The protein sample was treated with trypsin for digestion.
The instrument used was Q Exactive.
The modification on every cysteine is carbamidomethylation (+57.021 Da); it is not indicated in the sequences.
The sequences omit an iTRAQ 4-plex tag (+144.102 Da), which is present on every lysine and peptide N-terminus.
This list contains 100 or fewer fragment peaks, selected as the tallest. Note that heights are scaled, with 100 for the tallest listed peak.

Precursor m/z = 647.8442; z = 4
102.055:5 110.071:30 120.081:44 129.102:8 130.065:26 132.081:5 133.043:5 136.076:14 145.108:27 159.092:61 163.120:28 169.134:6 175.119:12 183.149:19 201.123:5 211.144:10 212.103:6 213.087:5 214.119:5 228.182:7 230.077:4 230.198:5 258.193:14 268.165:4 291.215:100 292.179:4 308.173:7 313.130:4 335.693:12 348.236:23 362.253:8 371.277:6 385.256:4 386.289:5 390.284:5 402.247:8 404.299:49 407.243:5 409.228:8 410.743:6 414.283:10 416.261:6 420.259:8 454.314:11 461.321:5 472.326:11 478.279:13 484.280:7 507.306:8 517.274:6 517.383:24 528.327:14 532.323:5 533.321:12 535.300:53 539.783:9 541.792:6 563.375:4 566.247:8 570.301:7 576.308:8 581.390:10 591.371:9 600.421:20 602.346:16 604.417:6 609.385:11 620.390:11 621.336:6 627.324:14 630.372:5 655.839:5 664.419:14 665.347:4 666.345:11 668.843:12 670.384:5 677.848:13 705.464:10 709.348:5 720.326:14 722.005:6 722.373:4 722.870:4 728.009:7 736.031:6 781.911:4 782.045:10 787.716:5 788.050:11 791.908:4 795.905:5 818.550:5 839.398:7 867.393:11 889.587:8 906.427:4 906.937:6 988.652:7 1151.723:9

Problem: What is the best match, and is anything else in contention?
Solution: IITHPNFN[Deamidated]GNTLDNDIM[Oxidation]LIK (98%)

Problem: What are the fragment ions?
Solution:
| m/z | ion |
|---|---|
| 291.215 | y1 |
| 404.299 | y2 |
| 517.383 | y3 |
| 664.419 | y4 |
| 258.193 | b1 |
| 371.277 | b2 |
| 472.326 | b3 |
| 609.385 | b4 |
| 410.743 | b6++ |
| 484.280 | b7++ |
| 541.792 | b8++ |
| 570.301 | b9++ |
| 627.324 | b10++ |
| 677.848 | b11++ |
| 791.908 | b13++ |
| 386.289 | y2-H2O |
| 600.421 | y4-CH4SO |
| 454.314 | b3-H2O |
| 591.371 | b4-H2O |
| 668.843 | b11-H2O++ |
| 230.198 | a1 |
| 581.390 | a4 |
| 110.071 | imm(H) |
| 120.081 | imm(F) |
| 145.108 | cleaved tag |